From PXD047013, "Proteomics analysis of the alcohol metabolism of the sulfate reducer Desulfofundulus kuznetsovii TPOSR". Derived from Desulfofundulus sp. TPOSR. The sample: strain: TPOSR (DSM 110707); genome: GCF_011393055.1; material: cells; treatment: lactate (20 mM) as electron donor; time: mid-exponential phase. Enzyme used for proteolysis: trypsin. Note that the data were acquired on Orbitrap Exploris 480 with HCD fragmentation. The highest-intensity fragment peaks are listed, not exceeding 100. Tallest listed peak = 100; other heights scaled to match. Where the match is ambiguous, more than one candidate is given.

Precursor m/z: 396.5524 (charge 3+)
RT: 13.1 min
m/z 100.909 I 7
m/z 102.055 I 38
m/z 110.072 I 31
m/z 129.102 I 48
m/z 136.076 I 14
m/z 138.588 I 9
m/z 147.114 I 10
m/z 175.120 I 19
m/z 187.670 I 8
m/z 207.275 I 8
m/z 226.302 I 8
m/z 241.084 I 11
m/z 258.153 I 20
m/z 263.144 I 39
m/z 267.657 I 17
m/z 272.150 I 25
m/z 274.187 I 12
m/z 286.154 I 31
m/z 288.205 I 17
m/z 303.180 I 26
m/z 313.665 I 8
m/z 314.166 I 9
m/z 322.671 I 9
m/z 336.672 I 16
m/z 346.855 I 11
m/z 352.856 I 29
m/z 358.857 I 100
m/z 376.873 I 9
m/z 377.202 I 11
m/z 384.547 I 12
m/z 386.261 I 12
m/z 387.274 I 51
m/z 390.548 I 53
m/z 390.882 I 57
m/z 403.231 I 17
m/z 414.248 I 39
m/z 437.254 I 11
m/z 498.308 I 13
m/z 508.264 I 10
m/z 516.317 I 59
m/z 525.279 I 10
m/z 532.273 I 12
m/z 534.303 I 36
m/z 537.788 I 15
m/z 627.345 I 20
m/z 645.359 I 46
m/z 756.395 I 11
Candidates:
- REKEEEVRL	almost certain
Modified residues: none; Intensity explained: 48%; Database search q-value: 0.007; Source protein: non-specific protein-tyrosine kinase (SAMN02745219_03210, A0A1M6LPX4)
Marked peaks:
288.205: y2 +RL
387.274: y3 +V
516.317: y4 +E
645.359: y5 +E
286.154: b2 +RE
414.248: b3 +K
272.150: b4 2+ +E
336.672: b5 2+ +E
498.308: y4-H2O
627.345: y5-H2O
756.395: y6-H2O
525.279: b4-H2O
263.144: b4-H2O 2+
390.548: parent-H2O 3+
390.882: parent-NH3 3+
102.055: E immonium